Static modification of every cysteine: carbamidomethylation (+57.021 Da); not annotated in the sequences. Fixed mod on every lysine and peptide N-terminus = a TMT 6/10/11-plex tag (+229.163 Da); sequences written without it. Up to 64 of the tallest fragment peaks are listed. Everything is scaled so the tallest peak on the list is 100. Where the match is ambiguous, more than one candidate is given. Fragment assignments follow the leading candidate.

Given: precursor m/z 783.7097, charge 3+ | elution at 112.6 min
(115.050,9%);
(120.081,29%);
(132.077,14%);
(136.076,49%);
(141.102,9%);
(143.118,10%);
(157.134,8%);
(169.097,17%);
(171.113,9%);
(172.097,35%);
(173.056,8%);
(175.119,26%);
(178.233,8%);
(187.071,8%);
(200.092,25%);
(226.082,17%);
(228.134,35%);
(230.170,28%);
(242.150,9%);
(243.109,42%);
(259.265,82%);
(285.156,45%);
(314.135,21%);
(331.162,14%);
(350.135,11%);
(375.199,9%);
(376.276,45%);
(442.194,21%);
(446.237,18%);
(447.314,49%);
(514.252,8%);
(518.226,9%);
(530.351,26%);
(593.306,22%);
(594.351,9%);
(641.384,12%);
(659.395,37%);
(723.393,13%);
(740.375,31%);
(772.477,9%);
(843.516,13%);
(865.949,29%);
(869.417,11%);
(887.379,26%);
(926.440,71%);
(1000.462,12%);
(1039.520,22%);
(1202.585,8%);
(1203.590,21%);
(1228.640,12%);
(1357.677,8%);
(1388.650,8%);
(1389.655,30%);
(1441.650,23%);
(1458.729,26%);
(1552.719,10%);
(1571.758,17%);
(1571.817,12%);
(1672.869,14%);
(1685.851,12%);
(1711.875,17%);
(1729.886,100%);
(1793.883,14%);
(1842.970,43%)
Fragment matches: {"immonium F": 120.081, "immonium Y": 136.076, "y(1)": 175.119, "cleaved tag": 230.170, "internal YGE": 350.135, "y(3)": 375.199, "y(4)": 446.237, "internal PAYGE": 518.226, "y(5)": 593.306, "y(6)": 740.375, "y(7)": 869.417, "y(8)": 926.440, "y(9)": 1039.520, "y(10)": 1202.585, "y(12)": 1388.650}
ID: GIDDPAYGEYLGEFFAAER - secure
PTMs: only the fixed ones; Theoretical neutral mass: 2348.1164 Da; Explained intensity: 24%; Cleavages seen: 10 of 18; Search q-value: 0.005; Precursor neutral mass: 2348.107 Da; Peptide ends: one end was not made by the enzyme

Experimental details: Taxonomy: Bacillus subtilis PY79. Experimental condition: strain: PY79; material: mature spores; extract: high pH reversed-phase peptide fraction; fraction: 2. The digest was prepared with trypsin. Spectrometer: Orbitrap Fusion.